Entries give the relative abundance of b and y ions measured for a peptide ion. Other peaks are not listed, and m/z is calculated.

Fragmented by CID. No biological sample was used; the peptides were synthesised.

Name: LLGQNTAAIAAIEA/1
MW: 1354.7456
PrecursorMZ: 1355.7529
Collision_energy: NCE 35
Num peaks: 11
412.255 1 b4
627.346 2 b6
698.383 2 b7
769.420 10 b8
882.504 25 b9
953.541 23 b10
1024.579 67 b11
1129.585 4 y12
1137.663 100 b12
1242.669 2 y13
1266.705 59 b13

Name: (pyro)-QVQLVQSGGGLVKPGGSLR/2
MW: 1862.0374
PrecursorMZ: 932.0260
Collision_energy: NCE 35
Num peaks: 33
339.166 40 b3
432.257 2 y4
452.250 35 b4
489.278 3 y5
549.325 2 y12^2+
551.319 24 b5
586.331 100 y6
592.841 4 y13^2+
639.364 1 b13^2+
656.870 5 y14^2+
679.377 2 b6
706.404 11 y15^2+
714.426 43 y7
762.946 7 y16^2+
766.409 9 b7
813.494 16 y8
823.431 1 b8
826.976 5 y17^2+
880.452 3 b9
926.578 1 y9
937.474 4 b10
983.600 7 y10
1040.621 10 y11
1050.558 3 b11
1097.643 28 y12
1149.626 2 b12
1184.675 36 y13
1277.721 1 b13
1312.733 30 y14
1374.774 2 b14
1411.802 9 y15
1524.886 1 y16
1688.933 1 b18

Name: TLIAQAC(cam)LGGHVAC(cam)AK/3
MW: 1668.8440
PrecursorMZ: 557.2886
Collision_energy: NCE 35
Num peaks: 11
215.139 9 b2
328.223 4 b3
399.260 2 b4
400.198 2 y8^2+
527.319 2 b5
536.755 4 y10^2+
548.286 3 y5
572.273 8 y11^2+
636.303 12 y12^2+
671.821 51 y13^2+
728.363 100 y14^2+

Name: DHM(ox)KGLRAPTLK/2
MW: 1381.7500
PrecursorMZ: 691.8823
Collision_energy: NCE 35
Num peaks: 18
253.093 3 b2
400.129 2 b3
458.297 3 y4
511.764 1 b9^2+
528.224 2 b4
529.334 5 y5
562.287 3 b10^2+
565.839 6 y10^2+
585.245 2 b5
618.830 17 b11^2+
634.369 100 y11^2+
798.520 2 y7
854.430 3 b7
855.541 10 y8
925.467 4 b8
983.636 6 y9
1130.671 2 y10
1236.652 2 b11

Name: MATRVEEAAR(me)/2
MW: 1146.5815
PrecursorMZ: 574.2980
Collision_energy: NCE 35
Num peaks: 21
189.135 36 y1
203.085 3 b2
260.172 2 y2
295.151 1 y5^2+
304.133 4 b3
331.209 52 y3
344.676 1 b6^2+
409.197 2 b7^2+
422.735 5 y7^2+
444.716 4 b8^2+
460.251 65 y4
473.259 7 y8^2+
480.234 3 b9^2+
508.778 8 y9^2+
559.302 12 b5
589.294 29 y5
688.362 100 y6
817.387 68 b7
844.464 2 y7
888.424 23 b8
959.461 77 b9

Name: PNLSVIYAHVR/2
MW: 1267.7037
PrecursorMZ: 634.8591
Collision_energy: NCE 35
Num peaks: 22
212.103 24 b2
274.187 5 y2
325.187 26 b3
379.719 12 y6^2+
411.246 19 y3
412.219 13 b4
472.769 2 y8^2+
482.283 32 y4
511.287 17 b5
529.311 15 y9^2+
586.333 17 y10^2+
624.372 16 b6
645.347 64 y5
758.431 100 y6
787.435 7 b7
857.499 39 y7
858.472 24 b8
944.531 60 y8
995.531 8 b9
1057.615 27 y9
1094.599 10 b10
1171.658 3 y10

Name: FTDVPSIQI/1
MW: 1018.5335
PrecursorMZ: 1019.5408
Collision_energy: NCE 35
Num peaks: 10
364.150 2 b3
373.245 1 y3
463.219 4 b4
557.329 100 y5
560.271 2 b5
647.304 2 b6
656.398 7 y6
760.388 33 b7
771.425 3 y7
888.446 24 b8

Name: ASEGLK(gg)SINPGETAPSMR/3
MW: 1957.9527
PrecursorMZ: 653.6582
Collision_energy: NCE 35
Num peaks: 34
245.626 2 y4^2+
288.119 2 b3
345.140 1 b4
393.191 2 y3
396.189 1 y7^2+
450.743 2 b8^2+
458.225 12 b5
473.227 72 y9^2+
490.244 100 y4
507.764 6 b9^2+
530.248 42 y10^2+
556.291 3 b10^2+
561.281 22 y5
584.801 7 b11^2+
586.790 11 y11^2+
630.306 34 y12^2+
662.329 29 y6
699.847 10 b13^2+
700.362 33 b6
735.365 56 b14^2+
751.375 33 y13^2+
783.892 1 b15^2+
787.394 6 b7
791.372 8 y7
807.917 14 y14^2+
827.408 5 b16^2+
836.428 12 y15^2+
848.393 6 y8
892.928 3 b17^2+
900.479 19 b8
944.465 3 y17^2+
945.446 12 y9
1014.521 31 b9
1059.489 2 y10

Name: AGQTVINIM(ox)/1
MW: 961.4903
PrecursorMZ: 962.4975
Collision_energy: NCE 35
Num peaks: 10
279.137 2 y2
393.180 7 y3
457.241 8 b5
506.264 24 y4
570.325 21 b6
605.333 3 y5
684.367 20 b7
706.380 5 y6
797.452 100 b8
834.439 3 y7

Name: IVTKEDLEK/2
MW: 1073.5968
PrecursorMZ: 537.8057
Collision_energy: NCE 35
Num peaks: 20
213.160 14 b2
276.155 3 y2
286.176 2 b5^2+
314.207 3 b3
381.206 2 y6^2+
389.239 25 y3
400.232 1 b7^2+
431.729 64 y7^2+
442.302 4 b4
464.753 4 b8^2+
481.264 33 y8^2+
504.266 9 y4
571.345 4 b5
633.309 24 y5
686.372 27 b6
761.404 15 y6
799.456 7 b7
862.452 100 y7
928.499 17 b8
961.520 5 y8

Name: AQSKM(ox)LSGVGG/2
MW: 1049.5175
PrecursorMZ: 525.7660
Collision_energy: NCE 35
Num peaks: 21
200.103 8 b2
232.129 2 y3
287.135 2 b3
289.151 4 y4
376.183 8 y5
381.694 2 b7^2+
410.205 9 b8^2+
415.230 2 b4
426.218 3 y9^2+
459.739 100 b9^2+
488.250 57 b10^2+
489.267 17 y6
490.247 7 y10^2+
562.265 2 b5
636.302 1 y7
675.349 13 b6
762.381 10 b7
764.397 5 y8
819.403 13 b8
851.429 31 y9
918.471 8 b9

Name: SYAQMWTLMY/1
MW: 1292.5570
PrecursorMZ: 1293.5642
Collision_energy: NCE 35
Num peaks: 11
450.198 1 b4
581.239 3 b5
713.333 8 y5
767.318 13 b6
844.373 3 y6
868.366 13 b7
972.432 4 y7
981.450 54 b8
1043.469 4 y8
1112.490 100 b9
1206.532 2 y9

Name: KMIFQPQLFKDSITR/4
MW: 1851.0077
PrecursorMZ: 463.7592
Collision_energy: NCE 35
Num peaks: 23
260.143 2 b2
276.167 9 y2
324.681 21 b5^2+
327.191 1 y8^3+
373.227 8 b3
389.251 2 y3
402.228 100 y10^3+
433.740 9 y7^2+
437.236 5 b7^2+
444.914 6 y11^3+
488.595 2 b12^3+
490.282 23 y8^2+
493.778 6 b8^2+
520.295 15 b4
526.290 2 b13^3+
531.631 2 y13^3+
554.311 5 y9^2+
575.312 2 y14^3+
591.310 1 y5
602.838 63 y10^2+
631.360 4 b10^2+
648.354 23 b5
732.389 4 b12^2+